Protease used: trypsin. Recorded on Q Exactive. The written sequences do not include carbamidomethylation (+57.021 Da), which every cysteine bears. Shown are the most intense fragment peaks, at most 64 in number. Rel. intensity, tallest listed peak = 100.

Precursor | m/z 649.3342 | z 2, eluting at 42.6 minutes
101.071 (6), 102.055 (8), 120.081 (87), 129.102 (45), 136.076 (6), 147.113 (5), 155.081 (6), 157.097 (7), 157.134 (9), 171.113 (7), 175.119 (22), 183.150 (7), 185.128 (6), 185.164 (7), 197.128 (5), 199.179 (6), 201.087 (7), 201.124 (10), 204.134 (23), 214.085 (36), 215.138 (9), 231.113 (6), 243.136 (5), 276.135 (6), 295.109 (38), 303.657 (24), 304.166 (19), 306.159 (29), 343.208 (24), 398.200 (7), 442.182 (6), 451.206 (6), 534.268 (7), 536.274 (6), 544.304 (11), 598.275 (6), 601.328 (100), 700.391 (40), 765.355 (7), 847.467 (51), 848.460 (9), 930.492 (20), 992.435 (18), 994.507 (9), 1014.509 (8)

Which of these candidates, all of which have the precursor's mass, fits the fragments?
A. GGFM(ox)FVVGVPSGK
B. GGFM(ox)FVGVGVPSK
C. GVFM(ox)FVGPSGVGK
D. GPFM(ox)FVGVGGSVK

Option C, GVFM(ox)FVGPSGVGK.

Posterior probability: 99%
Ion assignments: 120.081 is imm F, 129.102 is a_2, 147.113 is y_1, 155.081 is GP internal, 157.097 is b_2, 204.134 is y_2, 295.109 is FM(ox) internal, 304.166 is b_3, 398.200 is PSGVG internal, 442.182 is FM(ox)F internal, 451.206 is b_4, 534.268 is b_5-CH4SO, 544.304 is y_6, 598.275 is b_5, 601.328 is y_7, 700.391 is y_8, 847.467 is y_9, 994.507 is y_10